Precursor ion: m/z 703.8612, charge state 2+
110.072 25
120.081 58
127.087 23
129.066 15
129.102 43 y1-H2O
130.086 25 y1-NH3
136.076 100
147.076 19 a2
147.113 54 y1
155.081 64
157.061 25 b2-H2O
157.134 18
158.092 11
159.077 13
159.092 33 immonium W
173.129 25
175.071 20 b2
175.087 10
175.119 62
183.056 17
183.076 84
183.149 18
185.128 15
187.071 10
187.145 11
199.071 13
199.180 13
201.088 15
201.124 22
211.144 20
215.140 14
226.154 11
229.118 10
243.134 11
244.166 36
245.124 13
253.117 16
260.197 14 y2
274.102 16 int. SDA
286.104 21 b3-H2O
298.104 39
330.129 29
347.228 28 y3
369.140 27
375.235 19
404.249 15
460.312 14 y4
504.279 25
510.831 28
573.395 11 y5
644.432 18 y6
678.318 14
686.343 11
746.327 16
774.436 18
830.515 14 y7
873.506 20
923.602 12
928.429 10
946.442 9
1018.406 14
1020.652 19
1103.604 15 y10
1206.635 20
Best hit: SSESDAWALLSLK [99%]
PTMs: none; Elemental formula: C62H99N15O22; Precursor mass error: -0.8 ppm; Explained intensity: 25%; Bonds covered: 9 of 12; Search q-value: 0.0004; Observed mass: 1405.708 Da

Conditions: The study's record names Spodoptera frugiperda and Trichoplusia ni. Sample conditions: strain: Sf21; material: cells; extract: tryptic peptides, high pH reversed-phase prefractionated; method: MaxQuant Andromeda peak list, HCD FTMS. The protease used was trypsin. Charge deconvolution was applied to those fragments whose charge was readable.